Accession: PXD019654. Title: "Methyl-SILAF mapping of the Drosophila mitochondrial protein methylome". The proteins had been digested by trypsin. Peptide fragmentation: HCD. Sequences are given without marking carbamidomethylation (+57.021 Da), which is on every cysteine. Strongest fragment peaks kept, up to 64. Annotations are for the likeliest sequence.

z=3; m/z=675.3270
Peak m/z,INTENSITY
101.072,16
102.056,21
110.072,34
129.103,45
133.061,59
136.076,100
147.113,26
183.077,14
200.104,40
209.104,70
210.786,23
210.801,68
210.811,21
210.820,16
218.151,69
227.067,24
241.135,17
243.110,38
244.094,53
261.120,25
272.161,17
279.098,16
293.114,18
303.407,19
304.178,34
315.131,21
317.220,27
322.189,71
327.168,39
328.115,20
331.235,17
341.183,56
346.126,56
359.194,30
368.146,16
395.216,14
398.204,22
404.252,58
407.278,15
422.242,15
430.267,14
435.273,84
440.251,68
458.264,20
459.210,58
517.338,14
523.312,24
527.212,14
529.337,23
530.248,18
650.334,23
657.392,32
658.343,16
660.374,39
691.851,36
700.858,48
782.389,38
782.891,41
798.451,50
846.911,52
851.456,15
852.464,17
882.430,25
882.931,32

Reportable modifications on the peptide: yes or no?
No, none to report.

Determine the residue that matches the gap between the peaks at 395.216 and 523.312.
Difference 128.096, in line with lysine (K) (residue mass 128.095).

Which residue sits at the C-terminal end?
N, that is, asparagine.

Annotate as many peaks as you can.
133.06 [y1 +N], 261.12 [y2 +Q], 395.22 [b3 +RTH], 523.31 [b4 +K], 660.37 [b5 +H], 650.33 [b11++], 700.86 [b12++ +T], 782.39 [b13++ +Y], 846.91 [b14++ +E], 882.43 [b15++ +A], 243.11 [y2-H2O], 244.09 [y2-NH3], 315.13 [y3-NH3], 691.85 [b12-H2O++], 527.21 [PAQDD internal], 101.07 [Q immonium], 102.06 [E immonium], 110.07 [H immonium], 136.08 [Y immonium], 782.89 [b13++ 13C], 882.93 [b15++ 13C]

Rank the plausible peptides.
RTHKHPAQDDLTYEAQN
Confidence: 99%

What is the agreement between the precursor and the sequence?
Theory gives m/z 675.3242; the error is then +4.1 ppm.

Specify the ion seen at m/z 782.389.
The ion b13++ accounts for m/z 782.389: the first 13 residues (RTHKHPAQDDLTY), charge 2+.